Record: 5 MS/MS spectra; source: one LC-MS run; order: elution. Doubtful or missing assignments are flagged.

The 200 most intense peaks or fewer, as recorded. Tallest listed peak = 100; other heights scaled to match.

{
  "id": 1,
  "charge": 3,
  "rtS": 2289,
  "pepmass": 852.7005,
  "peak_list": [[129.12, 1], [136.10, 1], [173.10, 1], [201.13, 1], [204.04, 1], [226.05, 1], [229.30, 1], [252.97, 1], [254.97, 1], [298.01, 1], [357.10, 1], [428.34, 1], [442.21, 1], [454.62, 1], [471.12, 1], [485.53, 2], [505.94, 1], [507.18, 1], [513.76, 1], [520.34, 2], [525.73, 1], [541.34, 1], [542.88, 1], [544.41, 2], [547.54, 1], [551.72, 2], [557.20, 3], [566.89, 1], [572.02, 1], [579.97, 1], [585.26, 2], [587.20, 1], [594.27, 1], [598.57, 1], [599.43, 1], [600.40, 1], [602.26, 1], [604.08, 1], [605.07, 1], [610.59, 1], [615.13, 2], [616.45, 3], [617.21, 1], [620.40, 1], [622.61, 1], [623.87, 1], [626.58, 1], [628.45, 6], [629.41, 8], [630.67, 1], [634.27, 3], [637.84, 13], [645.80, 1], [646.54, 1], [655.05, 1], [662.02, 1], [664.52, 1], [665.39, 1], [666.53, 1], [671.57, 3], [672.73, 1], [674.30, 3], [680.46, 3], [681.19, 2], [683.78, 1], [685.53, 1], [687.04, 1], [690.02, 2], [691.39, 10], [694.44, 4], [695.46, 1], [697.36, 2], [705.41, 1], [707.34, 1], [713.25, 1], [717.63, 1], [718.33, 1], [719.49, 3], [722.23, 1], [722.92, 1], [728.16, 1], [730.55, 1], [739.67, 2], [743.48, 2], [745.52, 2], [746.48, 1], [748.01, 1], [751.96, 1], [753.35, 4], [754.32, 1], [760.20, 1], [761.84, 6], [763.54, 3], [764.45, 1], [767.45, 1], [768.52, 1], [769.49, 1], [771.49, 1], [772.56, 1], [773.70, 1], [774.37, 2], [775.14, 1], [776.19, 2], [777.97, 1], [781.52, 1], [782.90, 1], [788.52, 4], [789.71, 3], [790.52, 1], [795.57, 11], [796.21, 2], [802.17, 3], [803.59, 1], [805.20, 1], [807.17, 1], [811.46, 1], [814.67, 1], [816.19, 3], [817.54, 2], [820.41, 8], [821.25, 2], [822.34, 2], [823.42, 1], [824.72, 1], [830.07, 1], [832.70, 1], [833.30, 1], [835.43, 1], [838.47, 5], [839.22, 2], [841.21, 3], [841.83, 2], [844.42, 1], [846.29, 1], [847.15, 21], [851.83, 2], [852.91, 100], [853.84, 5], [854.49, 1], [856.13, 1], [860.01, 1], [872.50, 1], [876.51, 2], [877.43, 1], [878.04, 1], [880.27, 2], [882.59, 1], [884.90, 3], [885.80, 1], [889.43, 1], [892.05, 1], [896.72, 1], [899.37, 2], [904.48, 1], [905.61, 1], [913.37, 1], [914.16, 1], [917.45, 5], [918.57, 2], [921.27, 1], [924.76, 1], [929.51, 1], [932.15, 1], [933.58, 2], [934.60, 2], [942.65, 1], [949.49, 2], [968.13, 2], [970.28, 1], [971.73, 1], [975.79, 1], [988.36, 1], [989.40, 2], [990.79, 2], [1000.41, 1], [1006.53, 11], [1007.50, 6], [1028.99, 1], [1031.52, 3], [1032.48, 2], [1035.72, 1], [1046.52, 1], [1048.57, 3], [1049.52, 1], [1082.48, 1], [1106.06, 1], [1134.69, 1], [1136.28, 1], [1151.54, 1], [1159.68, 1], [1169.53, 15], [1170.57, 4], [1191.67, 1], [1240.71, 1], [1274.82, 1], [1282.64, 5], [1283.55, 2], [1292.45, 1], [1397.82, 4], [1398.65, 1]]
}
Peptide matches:
* (carb)-ELRDAC(cam)ENKDIYGEEGQGNC(cam)R	likely
Annotation: 634.27 (y5) | 691.39 (y6) | 820.41 (y7) | 949.49 (y8) | 1006.53 (y9) | 1169.53 (y10) | 585.26 (y10++) | 1282.64 (y11) | 763.54 (y13++) | 884.90 (y15++) | 173.10 (b1) | 557.20 (b4) | 628.45 (b5) | 788.52 (b6) | 917.45 (b7) | 1031.52 (b8) | 1159.68 (b9) | 637.84 (b10++) | 694.44 (b11++) | 776.19 (b12++) | 933.58 (b15++) | 674.30 (y6-NH3) | 899.37 (b7-H2O) | 795.57 (b13-H2O++ or y20+++) | 847.15 (p-H2O+++) | 136.10 (immonium Y) | 821.25 (y7 isotope) | 918.57 (b7 isotope) | 1007.50 (y9 isotope) | 1032.48 (b8 isotope) | 1170.57 (y10 isotope) | 1283.55 (y11 isotope)

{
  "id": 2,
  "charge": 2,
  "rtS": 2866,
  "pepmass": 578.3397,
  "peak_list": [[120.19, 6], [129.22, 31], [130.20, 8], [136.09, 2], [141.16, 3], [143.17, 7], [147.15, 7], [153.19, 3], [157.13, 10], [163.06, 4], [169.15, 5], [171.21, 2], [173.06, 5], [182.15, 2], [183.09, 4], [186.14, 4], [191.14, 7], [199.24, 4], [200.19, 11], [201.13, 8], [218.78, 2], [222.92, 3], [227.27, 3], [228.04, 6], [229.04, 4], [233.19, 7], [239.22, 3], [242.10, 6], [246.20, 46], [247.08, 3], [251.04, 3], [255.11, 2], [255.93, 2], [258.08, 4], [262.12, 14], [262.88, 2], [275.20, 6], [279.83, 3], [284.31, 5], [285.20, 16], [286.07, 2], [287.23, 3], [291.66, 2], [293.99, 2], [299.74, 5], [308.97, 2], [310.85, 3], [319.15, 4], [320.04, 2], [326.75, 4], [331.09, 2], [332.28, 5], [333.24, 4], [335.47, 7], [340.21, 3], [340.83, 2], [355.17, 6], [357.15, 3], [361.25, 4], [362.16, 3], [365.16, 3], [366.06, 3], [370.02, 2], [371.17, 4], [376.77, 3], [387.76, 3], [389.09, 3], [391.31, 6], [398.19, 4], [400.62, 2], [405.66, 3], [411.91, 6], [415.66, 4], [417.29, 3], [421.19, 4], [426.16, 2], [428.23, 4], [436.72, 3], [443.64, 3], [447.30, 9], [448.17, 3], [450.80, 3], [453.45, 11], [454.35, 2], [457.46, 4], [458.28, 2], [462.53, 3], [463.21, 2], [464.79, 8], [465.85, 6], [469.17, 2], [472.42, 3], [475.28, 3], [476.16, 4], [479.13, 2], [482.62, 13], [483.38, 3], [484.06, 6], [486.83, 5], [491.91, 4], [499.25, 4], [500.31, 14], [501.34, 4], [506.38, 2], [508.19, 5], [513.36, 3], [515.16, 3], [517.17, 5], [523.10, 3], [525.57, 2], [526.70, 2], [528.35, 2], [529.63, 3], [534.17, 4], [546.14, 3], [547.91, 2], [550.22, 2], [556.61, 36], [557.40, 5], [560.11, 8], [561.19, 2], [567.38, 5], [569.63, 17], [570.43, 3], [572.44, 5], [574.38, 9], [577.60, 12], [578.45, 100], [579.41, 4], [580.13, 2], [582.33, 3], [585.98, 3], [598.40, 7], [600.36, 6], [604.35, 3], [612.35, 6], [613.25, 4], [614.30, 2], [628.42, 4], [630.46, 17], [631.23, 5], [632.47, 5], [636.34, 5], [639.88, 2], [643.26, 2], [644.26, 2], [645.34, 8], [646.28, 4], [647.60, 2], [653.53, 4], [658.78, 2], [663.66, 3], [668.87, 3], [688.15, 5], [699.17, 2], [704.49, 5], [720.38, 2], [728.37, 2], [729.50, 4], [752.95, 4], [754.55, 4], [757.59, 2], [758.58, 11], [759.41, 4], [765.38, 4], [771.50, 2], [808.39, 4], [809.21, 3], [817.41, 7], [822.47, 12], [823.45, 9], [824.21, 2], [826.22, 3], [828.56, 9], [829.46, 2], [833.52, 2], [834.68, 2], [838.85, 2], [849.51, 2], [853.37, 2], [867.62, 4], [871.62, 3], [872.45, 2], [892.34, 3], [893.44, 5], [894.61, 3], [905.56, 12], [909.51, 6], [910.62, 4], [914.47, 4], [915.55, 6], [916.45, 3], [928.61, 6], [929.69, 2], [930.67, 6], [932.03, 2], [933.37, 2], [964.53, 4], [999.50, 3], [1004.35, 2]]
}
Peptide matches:
* (carb)-IAGLKPGTEVK	very likely
PTMs: carbamylation on the N-terminus
Error: -0.9 ppm
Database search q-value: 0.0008
Order not fixed by the main ion series: P6-E9
Annotation: 147.15 (y1) | 246.20 (y2) | 630.46 (y6) | 758.58 (y7) | 871.62 (y8) | 928.61 (y9) | 157.13 (b1) | 285.20 (b3) | 398.19 (b4) | 612.35 (y6-H2O) | 129.22 (a1) | 200.19 (a2) | 569.63 (p-H2O++) | 759.41 (y7 isotope) | 929.69 (y9 isotope)

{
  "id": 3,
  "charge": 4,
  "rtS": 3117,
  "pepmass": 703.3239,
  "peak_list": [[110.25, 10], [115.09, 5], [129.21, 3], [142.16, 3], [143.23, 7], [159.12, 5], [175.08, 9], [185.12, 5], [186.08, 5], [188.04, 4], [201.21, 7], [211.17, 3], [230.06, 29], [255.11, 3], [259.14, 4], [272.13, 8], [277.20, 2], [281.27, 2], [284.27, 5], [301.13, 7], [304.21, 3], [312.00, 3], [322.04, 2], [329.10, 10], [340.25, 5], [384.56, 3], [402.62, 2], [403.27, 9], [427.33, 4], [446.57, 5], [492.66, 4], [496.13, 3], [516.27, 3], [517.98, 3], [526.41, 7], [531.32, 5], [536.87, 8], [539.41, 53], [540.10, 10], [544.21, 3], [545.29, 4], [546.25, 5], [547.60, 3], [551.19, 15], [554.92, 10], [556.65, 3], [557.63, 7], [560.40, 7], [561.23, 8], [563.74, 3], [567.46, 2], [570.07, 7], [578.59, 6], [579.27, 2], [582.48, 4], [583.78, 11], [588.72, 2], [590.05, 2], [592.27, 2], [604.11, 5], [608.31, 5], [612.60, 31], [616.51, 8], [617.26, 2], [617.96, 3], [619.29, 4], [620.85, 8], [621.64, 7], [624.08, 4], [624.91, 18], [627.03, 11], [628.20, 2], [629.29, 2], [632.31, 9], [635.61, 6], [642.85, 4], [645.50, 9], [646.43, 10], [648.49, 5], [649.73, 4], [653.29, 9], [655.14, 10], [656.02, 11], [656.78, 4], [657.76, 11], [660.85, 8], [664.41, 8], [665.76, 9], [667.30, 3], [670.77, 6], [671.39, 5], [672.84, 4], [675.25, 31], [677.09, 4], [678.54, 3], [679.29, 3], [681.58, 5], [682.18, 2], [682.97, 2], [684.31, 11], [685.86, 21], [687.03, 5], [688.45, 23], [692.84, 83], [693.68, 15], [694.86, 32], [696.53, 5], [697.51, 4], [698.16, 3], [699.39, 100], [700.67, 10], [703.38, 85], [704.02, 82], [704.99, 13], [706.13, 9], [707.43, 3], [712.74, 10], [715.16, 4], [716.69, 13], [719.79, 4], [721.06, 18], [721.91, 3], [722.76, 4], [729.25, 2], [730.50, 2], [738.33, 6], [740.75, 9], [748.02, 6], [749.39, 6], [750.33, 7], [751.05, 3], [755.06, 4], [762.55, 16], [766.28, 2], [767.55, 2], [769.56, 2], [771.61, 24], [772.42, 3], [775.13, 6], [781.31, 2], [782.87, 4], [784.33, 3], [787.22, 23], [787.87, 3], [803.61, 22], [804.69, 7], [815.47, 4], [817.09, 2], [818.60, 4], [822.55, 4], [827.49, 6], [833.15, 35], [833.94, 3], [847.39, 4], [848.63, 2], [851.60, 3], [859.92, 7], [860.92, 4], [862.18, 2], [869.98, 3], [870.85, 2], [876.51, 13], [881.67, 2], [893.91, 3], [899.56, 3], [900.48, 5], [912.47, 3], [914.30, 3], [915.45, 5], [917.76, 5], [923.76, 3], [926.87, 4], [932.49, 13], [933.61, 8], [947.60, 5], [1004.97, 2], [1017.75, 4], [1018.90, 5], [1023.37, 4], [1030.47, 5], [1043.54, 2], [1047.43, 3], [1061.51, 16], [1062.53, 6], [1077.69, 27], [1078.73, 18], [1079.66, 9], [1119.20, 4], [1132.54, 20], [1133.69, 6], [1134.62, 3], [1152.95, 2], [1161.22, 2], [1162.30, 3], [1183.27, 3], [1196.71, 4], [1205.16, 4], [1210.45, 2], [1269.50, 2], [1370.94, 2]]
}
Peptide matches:
* (carb)-AAEHDELRQAFETHAEESANQVER	toss-up
Annotation: 175.08 (y1) | 304.21 (y2) | 403.27 (y3) | 645.50 (y5) | 932.49 (y8) | 1061.51 (y9) | 1132.54 (y10) | 685.86 (y12++) | 787.22 (y20+++) | 833.15 (y21+++) | 115.09 (b1) | 186.08 (b2) | 721.06 (b12++) | 771.61 (b13++) | 762.55 (b13-H2O++) | 803.61 (y7 or b21+++) | 110.25 (immonium H) | 933.61 (y8 isotope) | 1062.53 (y9 isotope) | 1133.69 (y10 isotope)

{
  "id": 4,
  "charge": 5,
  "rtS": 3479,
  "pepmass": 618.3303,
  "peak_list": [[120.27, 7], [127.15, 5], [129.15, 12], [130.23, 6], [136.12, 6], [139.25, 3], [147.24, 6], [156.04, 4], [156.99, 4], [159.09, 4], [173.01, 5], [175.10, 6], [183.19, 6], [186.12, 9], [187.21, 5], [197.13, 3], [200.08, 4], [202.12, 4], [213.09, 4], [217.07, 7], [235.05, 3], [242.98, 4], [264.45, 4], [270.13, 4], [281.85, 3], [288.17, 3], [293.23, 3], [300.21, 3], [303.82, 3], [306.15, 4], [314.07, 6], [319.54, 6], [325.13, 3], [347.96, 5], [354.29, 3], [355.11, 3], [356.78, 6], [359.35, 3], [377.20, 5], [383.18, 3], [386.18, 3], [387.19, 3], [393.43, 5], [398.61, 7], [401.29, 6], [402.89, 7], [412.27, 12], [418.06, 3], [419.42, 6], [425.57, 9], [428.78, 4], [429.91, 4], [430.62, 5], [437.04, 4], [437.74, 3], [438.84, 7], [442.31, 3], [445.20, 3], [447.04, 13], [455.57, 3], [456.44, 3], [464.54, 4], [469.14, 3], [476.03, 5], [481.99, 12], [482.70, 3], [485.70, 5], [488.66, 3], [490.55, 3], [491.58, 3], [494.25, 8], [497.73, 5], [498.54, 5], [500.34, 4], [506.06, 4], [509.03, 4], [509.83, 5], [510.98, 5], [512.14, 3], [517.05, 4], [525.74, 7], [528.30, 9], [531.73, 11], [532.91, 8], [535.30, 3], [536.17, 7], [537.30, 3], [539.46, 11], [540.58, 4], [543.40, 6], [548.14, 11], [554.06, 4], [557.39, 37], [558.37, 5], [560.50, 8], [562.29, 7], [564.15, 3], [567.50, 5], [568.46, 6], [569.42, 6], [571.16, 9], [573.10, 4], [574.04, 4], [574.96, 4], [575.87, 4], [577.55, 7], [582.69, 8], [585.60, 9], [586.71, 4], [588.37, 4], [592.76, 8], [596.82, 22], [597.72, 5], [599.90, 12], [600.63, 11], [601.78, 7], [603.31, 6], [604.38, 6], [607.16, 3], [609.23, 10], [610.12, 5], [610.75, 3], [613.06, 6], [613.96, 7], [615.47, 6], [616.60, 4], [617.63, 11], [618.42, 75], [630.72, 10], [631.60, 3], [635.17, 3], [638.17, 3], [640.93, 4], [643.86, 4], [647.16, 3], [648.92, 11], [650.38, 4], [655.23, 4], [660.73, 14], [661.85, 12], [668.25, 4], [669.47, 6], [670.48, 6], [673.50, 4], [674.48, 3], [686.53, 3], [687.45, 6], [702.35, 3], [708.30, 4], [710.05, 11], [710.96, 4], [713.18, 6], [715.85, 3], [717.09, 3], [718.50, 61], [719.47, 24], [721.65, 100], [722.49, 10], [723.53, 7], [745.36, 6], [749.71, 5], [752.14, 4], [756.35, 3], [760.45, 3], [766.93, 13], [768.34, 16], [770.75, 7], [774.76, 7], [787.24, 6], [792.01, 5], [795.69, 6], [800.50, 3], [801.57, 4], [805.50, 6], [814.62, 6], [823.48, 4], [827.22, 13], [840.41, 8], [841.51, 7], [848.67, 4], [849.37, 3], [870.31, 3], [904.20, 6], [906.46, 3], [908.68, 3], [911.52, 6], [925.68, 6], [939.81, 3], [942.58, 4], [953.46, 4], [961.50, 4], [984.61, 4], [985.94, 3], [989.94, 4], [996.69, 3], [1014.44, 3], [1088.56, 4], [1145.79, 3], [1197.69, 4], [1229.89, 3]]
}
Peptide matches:
* RIERPTPLNNEDPIPDDEGLKGAELGLK with an M+1 precursor	near certain
PTMs: none
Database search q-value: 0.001
Order not fixed by the main ion series: R1-N9, P15-K21, G22-K28
Annotation: 687.45 (y7) | 721.65 (y14++) | 539.46 (b9++) | 596.82 (b10++) | 660.73 (b11++) | 718.50 (b12++) | 766.93 (b13++) | 412.27 (y4-H2O) | 129.15 (a1 or y1-H2O)

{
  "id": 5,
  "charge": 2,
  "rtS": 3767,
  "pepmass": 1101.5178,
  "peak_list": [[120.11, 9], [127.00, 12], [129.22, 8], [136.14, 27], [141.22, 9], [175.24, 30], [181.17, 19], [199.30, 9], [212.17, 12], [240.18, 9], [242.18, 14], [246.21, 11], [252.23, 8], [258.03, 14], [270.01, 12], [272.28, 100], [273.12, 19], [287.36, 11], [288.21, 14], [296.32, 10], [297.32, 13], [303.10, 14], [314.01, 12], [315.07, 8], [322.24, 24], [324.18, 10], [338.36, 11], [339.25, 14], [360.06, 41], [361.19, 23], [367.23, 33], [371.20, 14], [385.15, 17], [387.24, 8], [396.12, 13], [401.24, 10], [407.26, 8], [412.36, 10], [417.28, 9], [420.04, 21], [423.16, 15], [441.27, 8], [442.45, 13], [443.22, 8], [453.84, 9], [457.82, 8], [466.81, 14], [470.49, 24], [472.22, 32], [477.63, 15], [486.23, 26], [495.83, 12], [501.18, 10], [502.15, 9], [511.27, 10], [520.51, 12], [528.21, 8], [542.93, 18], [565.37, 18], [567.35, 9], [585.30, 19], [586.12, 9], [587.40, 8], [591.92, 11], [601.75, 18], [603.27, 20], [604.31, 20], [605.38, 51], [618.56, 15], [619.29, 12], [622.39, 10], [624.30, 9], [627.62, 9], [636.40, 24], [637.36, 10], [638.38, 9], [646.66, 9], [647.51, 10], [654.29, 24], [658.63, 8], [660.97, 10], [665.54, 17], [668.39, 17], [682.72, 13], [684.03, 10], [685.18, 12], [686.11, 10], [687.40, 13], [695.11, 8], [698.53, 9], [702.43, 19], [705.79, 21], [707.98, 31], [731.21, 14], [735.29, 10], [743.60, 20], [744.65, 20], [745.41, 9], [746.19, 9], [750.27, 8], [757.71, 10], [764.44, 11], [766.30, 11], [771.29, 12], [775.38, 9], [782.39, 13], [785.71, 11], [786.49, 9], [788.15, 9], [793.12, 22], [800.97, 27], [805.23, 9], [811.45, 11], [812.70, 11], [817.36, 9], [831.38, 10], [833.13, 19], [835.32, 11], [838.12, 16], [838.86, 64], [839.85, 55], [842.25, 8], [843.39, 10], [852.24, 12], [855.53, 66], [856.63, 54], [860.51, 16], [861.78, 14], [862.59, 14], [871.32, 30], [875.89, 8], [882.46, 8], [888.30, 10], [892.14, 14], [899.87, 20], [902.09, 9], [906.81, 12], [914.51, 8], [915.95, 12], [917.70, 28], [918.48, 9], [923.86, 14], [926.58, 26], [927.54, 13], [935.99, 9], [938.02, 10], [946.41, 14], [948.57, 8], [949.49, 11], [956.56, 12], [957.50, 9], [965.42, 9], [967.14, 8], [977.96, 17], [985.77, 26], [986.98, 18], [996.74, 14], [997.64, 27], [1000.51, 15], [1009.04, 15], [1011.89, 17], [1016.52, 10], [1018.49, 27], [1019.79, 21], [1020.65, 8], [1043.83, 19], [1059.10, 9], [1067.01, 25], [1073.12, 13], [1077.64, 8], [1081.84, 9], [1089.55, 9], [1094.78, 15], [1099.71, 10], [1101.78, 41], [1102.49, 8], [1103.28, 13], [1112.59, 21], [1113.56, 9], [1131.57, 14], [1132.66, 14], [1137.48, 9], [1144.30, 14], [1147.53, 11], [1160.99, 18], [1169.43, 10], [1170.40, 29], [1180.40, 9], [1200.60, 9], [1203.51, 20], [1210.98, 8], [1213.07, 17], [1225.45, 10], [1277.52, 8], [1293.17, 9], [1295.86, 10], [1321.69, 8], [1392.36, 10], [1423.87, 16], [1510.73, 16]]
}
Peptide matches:
* TGYLEESGYALTGSAVQN(deam)GQR	likely
Annotation: 175.24 (y1) | 360.06 (y3) | 603.27 (y5) | 702.43 (y6) | 860.51 (y8) | 917.70 (y9) | 1018.49 (y10) | 1131.57 (y11) | 322.24 (b3) | 1000.51 (b9) | 141.22 (b2-H2O) | 417.28 (b4-H2O) | 407.26 (a4) | 136.14 (immonium Y)

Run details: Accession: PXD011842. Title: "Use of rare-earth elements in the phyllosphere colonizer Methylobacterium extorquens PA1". Organism: Methylorubrum extorquens PA1. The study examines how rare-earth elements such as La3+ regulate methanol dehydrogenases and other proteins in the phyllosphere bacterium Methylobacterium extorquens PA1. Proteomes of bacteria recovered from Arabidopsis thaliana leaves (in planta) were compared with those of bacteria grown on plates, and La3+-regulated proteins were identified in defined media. Experimental condition: strain: PA1; material: bacterial cells; setting: in planta (Arabidopsis thaliana phyllosphere). enzyme=trypsin. For these measurements the instrument was Orbitrap Fusion and fragmentation was done by HCD. The fragment scans are low resolution (about ±0.5 m/z).